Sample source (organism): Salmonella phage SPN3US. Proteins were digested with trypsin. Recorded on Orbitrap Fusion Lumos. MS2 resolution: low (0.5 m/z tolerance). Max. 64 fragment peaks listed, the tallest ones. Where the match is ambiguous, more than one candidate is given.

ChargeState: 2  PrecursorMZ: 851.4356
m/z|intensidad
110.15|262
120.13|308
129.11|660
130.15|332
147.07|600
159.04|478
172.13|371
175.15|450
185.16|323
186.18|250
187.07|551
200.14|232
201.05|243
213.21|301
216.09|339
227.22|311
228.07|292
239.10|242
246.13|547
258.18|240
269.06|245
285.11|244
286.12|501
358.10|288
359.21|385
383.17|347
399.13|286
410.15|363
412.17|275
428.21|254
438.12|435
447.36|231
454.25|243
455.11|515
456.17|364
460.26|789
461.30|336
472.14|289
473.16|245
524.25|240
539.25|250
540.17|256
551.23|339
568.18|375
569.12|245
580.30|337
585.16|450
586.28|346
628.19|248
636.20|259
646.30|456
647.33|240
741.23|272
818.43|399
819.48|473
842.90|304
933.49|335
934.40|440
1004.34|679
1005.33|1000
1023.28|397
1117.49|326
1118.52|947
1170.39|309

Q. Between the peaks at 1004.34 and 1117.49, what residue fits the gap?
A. Between the peaks lies a gap of 113.15, matching leucine or isoleucine (L/I), for which the residue mass is 113.08.

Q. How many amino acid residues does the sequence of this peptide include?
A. Length: 17 residues.

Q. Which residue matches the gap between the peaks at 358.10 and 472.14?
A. The observed gap, 114.04, agrees with the residue mass of asparagine (N), 114.04.

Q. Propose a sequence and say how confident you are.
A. DANGNLLADGDSVTIVK, probability 0.99

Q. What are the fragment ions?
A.
ion	m/z
y1+	147.07
y2+	246.13
y3+	359.21
y4+	460.26
y6+	646.30
y8+	818.43
y9+	933.49
y10+	1004.34
y11+	1117.49
b2+	187.07
b4+	358.10
b5+	472.14
b6+	585.16
y1-H2O+	129.11
b5-H2O+	454.25
b5-NH3+	455.11
b6-NH3+	568.18
a2+	159.04
y4+ isotope	461.30
y6+ isotope	647.33

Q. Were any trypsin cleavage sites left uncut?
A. No missed sites.